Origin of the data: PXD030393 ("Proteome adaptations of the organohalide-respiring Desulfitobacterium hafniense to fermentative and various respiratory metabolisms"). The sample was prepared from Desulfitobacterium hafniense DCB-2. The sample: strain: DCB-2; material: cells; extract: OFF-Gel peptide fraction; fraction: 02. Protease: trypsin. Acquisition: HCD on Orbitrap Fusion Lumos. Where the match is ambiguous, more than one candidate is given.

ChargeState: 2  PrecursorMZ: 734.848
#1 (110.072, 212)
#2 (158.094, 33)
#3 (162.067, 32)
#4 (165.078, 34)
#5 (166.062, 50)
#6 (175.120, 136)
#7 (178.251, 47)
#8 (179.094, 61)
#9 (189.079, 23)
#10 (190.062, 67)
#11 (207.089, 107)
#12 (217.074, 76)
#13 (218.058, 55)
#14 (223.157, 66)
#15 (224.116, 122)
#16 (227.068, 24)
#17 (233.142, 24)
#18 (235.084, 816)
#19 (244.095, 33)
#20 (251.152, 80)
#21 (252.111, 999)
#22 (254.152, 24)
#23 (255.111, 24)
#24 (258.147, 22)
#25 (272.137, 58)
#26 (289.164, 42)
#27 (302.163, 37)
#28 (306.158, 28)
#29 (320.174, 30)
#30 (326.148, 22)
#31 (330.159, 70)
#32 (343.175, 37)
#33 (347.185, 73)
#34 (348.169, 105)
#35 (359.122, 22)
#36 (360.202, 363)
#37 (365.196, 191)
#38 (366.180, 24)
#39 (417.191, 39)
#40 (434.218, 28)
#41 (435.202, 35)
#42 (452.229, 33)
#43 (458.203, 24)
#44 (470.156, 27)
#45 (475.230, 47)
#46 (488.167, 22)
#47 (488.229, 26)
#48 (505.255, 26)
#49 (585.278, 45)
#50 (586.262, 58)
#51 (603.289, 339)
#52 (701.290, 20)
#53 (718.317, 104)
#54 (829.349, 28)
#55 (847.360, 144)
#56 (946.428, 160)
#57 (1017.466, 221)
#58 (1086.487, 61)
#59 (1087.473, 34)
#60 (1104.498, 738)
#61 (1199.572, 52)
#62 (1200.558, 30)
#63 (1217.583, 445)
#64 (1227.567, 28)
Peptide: NHLSAVEDQDANR - confident, 99%
Modified residues: none | Formula: C58H93N21O24 | Calculated monoisotopic mass: 1467.6702 Da | Explained intensity: 86% | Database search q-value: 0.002 | Protein: Translation initiation factor IF-2 (infB, Q24UI6) | Precursor neutral mass: 1467.681 Da | Residues the ladder does not order: N1-H2
Peak assignments:
#1 (110.072, 212) = Imm-H
#2 (158.094, 33) = y1-NH3
#3 (162.067, 32) = unassigned
#4 (165.078, 34) = unassigned
#5 (166.062, 50) = unassigned
#6 (175.120, 136) = y1
#7 (178.251, 47) = unassigned
#8 (179.094, 61) = unassigned
#9 (189.079, 23) = unassigned
#10 (190.062, 67) = unassigned
#11 (207.089, 107) = unassigned
#12 (217.074, 76) = unassigned
#13 (218.058, 55) = unassigned
#14 (223.157, 66) = int(HL-CO)
#15 (224.116, 122) = a2
#16 (227.068, 24) = unassigned
#17 (233.142, 24) = unassigned
#18 (235.084, 816) = b2-NH3
#19 (244.095, 33) = int(DQ)
#20 (251.152, 80) = int(HL)
#21 (252.111, 999) = b2
#22 (254.152, 24) = unassigned
#23 (255.111, 24) = unassigned
#24 (258.147, 22) = int(SAV)
#25 (272.137, 58) = y2-NH3
#26 (289.164, 42) = y2
#27 (302.163, 37) = unassigned
#28 (306.158, 28) = unassigned
#29 (320.174, 30) = unassigned
#30 (326.148, 22) = unassigned
#31 (330.159, 70) = unassigned
#32 (343.175, 37) = y3-NH3
#33 (347.185, 73) = b3-H2O
#34 (348.169, 105) = b3-NH3
#35 (359.122, 22) = int(DQD)
#36 (360.202, 363) = y3
#37 (365.196, 191) = b3
#38 (366.180, 24) = unassigned
#39 (417.191, 39) = unassigned
#40 (434.218, 28) = b4-H2O
#41 (435.202, 35) = b4-NH3
#42 (452.229, 33) = b4
#43 (458.203, 24) = y4-NH3
#44 (470.156, 27) = unassigned
#45 (475.230, 47) = y4
#46 (488.167, 22) = int(EDQD)
#47 (488.229, 26) = unassigned
#48 (505.255, 26) = b5-H2O
#49 (585.278, 45) = y5-H2O
#50 (586.262, 58) = y5-NH3
#51 (603.289, 339) = y5
#52 (701.290, 20) = y6-NH3
#53 (718.317, 104) = y6
#54 (829.349, 28) = y7-H2O
#55 (847.360, 144) = y7
#56 (946.428, 160) = y8
#57 (1017.466, 221) = y9
#58 (1086.487, 61) = y10-H2O
#59 (1087.473, 34) = y10-NH3
#60 (1104.498, 738) = y10
#61 (1199.572, 52) = y11-H2O
#62 (1200.558, 30) = y11-NH3
#63 (1217.583, 445) = y11
#64 (1227.567, 28) = unassigned